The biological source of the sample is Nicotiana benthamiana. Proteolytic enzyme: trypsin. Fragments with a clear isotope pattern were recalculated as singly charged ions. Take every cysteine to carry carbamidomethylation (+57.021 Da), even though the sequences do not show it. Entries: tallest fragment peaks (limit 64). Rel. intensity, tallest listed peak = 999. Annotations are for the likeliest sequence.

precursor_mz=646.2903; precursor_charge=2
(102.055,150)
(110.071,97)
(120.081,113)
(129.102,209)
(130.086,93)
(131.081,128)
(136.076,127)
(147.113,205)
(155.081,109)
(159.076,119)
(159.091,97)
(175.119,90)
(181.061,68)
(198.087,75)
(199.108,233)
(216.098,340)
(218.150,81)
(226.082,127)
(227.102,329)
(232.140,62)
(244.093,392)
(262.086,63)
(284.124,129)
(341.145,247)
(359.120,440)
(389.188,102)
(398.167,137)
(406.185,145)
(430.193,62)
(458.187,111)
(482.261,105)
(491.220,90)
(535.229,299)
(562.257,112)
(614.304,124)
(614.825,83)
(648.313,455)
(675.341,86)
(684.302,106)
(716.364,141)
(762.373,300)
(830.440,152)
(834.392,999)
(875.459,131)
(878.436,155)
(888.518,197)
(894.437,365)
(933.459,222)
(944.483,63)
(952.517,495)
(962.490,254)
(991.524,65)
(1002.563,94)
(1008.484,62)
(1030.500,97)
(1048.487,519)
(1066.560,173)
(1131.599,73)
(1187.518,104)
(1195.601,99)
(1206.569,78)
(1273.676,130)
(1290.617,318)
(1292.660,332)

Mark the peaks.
[(175.119, "y1"), (406.185, "y3"), (535.229, "y4"), (648.313, "y5"), (834.392, "y6"), (933.459, "y7"), (1048.487, "y8"), (244.093, "b2"), (359.120, "b3"), (458.187, "b4"), (226.082, "b2-H2O"), (216.098, "a2"), (430.193, "a4"), (102.055, "immonium E"), (159.091, "immonium W")]

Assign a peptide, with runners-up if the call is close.
NEDVWLEACR (99%)

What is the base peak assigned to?
Identity of m/z 834.392: y6 - the last 6 residues (WLEACR), charge 1+.

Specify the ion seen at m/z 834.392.
The peak at m/z 834.392 comes from y6, that is, the last 6 residues (WLEACR), charge 1+.